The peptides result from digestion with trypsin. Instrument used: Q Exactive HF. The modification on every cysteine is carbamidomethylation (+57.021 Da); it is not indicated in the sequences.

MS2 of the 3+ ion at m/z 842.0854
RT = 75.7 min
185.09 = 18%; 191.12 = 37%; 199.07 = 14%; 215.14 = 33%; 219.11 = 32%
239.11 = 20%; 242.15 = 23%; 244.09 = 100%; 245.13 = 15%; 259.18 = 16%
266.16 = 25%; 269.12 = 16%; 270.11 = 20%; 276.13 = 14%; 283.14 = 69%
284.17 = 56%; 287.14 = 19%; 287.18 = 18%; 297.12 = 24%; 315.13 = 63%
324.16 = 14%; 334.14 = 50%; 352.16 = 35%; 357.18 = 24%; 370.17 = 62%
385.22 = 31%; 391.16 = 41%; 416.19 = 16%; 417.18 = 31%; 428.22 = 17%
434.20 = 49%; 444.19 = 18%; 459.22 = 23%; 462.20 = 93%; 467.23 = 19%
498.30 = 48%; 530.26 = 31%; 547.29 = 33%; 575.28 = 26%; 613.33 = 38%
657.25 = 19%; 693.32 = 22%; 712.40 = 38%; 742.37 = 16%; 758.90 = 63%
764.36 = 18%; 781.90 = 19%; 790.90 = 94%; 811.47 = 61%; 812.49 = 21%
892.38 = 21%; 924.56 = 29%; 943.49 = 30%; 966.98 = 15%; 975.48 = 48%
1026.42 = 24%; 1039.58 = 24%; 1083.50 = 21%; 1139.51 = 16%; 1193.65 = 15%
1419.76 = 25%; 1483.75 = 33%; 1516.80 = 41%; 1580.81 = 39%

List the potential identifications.
FADGAIPGQSPPEAM[Oxidation]DIVVDLTHK 99%

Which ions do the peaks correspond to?
  185.09 internal-SP
  191.12 a2
  215.14 internal-LT
  219.11 b2
  239.11 internal-TH
  242.15 internal-GAI
  244.09 internal-ADG
  266.16 y2-H2O
  283.14 internal-PGQ
  284.17 y2
  315.13 internal-ADGA
  324.16 internal-PPE
  334.14 b3
  357.18 internal-DGAI
  370.17 internal-PGQS
  385.22 y3
  391.16 b4
  434.20 a5
  444.19 b5-H2O
  462.20 b5
  467.23 internal-DLTH
  498.30 y4
  547.29 a6
  575.28 b6
  613.33 y5
  712.40 y6
  758.90 y14-CH4SO++
  781.90 y14-H2O++
  790.90 y14++
  811.47 y7
  924.56 y8
  943.49 y18-CH4SO++
  966.98 y18-NH3++
  975.48 y18++
  1039.58 y9
  1193.65 y11-CH4SO
  1419.76 y13-CH4SO
  1483.75 y13
  1516.80 y14-CH4SO
  1580.81 y14

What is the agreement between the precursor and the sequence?
The computed m/z is 842.0845; the error is therefore +1.1 ppm.

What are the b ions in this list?
b2, b3, b4, b5 and b6.

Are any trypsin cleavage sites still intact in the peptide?
No, none.

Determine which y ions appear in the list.
y2, y3, y4, y5, y6, y7, y8, y9, y13, y14 and y18.